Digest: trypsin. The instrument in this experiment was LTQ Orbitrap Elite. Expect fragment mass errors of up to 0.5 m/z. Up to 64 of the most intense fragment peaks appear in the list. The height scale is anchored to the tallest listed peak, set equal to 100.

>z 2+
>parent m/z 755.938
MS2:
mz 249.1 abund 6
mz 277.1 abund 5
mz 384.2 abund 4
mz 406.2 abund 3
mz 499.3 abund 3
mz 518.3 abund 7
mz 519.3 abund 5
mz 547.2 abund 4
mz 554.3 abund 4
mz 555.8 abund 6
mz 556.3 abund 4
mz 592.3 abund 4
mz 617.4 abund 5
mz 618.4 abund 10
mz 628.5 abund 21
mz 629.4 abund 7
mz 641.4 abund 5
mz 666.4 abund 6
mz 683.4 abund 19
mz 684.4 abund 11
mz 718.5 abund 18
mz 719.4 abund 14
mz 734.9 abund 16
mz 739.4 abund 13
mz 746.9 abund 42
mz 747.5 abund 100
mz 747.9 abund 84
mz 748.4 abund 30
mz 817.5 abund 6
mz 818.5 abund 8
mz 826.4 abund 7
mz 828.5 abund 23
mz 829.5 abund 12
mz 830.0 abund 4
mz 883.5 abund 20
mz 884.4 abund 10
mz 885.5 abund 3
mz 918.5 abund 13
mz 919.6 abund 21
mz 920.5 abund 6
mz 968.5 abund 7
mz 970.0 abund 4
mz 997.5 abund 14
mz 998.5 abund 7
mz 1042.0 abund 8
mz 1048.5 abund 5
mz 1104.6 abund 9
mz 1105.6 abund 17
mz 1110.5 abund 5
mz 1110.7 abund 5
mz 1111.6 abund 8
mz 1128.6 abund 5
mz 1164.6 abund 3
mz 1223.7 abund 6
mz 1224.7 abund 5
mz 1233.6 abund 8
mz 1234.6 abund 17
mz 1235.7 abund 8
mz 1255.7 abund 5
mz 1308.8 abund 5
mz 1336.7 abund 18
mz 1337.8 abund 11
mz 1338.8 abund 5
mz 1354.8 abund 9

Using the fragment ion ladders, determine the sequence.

The uncharged mass of the precursor at m/z 755.938 (2+) is 1509.861 Da.

y ladder as read from the C-terminus, with water plus a proton (19.018) as the base:
y(n) 628.5: +609.5 = an unresolved gap
y(n) 828.5: +200.0 = tentatively A + E, or L/I + S, or T + V, order unknown
y(n) 1255.7: +427.2 = an unresolved gap
y(n) 1354.8: +99.1 = V
Gap from the last y ion to MH+: 156.1 = R

b series, read from the N-terminus, starting from a proton (1.007):
b(n) 554.3: +553.3 = an unresolved gap
b(n) 683.4: +129.1 = E
b(n) 883.5: +200.1 = tentatively A + E, or L/I + S, or T + V, order unknown
b(n) 997.5: +114.0 = N
b(n) 1223.7: +226.2 = tentatively E + P, or L/I + L/I, order unknown
b(n) 1336.7: +113.0 = L/I
Delta mass, final b ion to full peptide (MH+ minus water): 156.2 = R

Given the precursor mass, the b ion at 554.3 and the y ion at 1255.7 break bonds that are 298.1 apart: an unresolved gap

The steps fix RV[298.1]E[200.1]N[226.2]LR, where a mass stands for residues that they leave open. Each L may be isoleucine.

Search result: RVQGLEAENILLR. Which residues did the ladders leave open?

298.1: QGL, 298.164 by calculation
200.1: AE, 200.080 by calculation
226.2: IL, 226.168 by calculation
Total: 1509.863 Da calculated, 1509.861 Da from the precursor.

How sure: very strong
Explained peaks: y5 628.5, y7 828.5, y11 1255.7, y12 1354.8, b5 554.3, b6 683.4, b8 883.5, b9 997.5, b11 1223.7, b12 1336.7, y6-H2O 739.4, b6-NH3 666.4, a12 1308.8, p-H2O(2+) 746.9, y5 isotope 629.4, b6 isotope 684.4, y7 isotope 829.5, b8 isotope 884.4, b9 isotope 998.5, b11 isotope 1224.7